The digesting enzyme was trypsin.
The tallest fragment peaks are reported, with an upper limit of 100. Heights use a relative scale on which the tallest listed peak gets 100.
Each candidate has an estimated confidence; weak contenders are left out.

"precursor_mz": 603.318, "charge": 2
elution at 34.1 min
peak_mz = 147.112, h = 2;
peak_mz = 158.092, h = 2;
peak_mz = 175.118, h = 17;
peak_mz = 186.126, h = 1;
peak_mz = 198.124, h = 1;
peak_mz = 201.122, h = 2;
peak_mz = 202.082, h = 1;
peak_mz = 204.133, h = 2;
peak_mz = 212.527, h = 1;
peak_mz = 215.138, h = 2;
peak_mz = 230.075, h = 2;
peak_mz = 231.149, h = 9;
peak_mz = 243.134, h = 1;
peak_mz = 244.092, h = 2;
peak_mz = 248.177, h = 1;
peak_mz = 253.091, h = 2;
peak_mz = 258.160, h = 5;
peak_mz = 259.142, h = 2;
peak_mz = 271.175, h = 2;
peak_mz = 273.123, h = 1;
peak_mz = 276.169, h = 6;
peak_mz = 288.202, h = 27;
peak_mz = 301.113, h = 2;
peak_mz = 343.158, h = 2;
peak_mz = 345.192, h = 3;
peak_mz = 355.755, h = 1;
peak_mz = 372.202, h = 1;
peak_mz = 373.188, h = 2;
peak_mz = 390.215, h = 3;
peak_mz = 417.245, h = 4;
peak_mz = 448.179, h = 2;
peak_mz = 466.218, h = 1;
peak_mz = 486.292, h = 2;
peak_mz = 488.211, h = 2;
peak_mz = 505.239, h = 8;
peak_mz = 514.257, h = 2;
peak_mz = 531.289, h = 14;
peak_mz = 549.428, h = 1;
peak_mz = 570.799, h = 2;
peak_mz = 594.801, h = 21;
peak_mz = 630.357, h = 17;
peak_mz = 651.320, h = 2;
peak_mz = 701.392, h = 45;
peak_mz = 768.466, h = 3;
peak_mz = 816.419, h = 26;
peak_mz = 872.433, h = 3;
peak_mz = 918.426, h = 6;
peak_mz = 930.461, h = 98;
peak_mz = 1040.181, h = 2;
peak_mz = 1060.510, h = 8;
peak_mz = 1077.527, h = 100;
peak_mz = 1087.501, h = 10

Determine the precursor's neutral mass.
Computed: 1204.621 Da. Method: (m/z − 1.00728) × 2.

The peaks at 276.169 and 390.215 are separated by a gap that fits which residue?
The spacing comes out at 114.046. That corresponds to asparagine (N), residue mass 114.043.

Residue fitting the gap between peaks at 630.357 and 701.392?
Gap of 71.035 observed, consistent with residue mass 71.037 for alanine (A).

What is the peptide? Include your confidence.
1) KFNDAVNEIR (confident)

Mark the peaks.
mz,ion
1077.527,y9
930.461,y8
701.392,y6
288.202,y2
816.419,y7
594.801,precursor-NH3++
175.118,y1
630.357,y5
531.289,y4
505.239,b4
1060.510,y9-NH3
918.426,b8
276.169,b2
258.160,b2-H2O
417.245,y3
390.215,b3
301.113,int NDA
158.092,y1-NH3
215.138,int EI-CO
514.257,y4-NH3
244.092,int NE
488.211,b4-NH3
271.175,y2-NH3
448.179,int FNDA
230.075,int ND
259.142,b2-NH3
373.188,b3-NH3
343.158,int VNE
202.082,int ND-CO
372.202,b3-H2O
248.177,a2
243.134,int EI